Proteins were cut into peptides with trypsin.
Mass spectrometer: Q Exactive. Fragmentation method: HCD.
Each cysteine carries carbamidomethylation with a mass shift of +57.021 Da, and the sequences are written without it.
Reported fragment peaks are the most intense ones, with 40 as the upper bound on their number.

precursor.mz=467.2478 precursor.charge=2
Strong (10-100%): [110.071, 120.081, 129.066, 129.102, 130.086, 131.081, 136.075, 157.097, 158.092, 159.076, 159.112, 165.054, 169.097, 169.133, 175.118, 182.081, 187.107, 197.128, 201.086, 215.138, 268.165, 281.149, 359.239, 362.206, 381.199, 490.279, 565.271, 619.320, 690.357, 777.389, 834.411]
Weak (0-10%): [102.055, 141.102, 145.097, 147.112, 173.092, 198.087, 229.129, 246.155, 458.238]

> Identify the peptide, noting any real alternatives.
VGSAEMIAR (0.90)

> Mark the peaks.
834.411 y8, 175.118 y1, 129.102 a2, 777.389 y7, 490.279 y4, 619.320 y5, 157.097 b2, 690.357 y6, 359.239 y3, 158.092 y1-NH3, 102.055 immonium E, 246.155 y2, 229.129 y2-NH3, 458.238 precursor-H2O²⁺

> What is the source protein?
Bm5671, isoform c (Bma-sftb-1, A0A0J9YC49), residues 879 to 887; the same sequence is also encoded elsewhere (other genes: 1).

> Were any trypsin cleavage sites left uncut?
No.

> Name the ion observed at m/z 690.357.
The ion y6 accounts for m/z 690.357: the last 6 residues (AEMIAR), charge 1+.

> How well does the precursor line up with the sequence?
Calc. m/z 467.2448, error +6.5 ppm.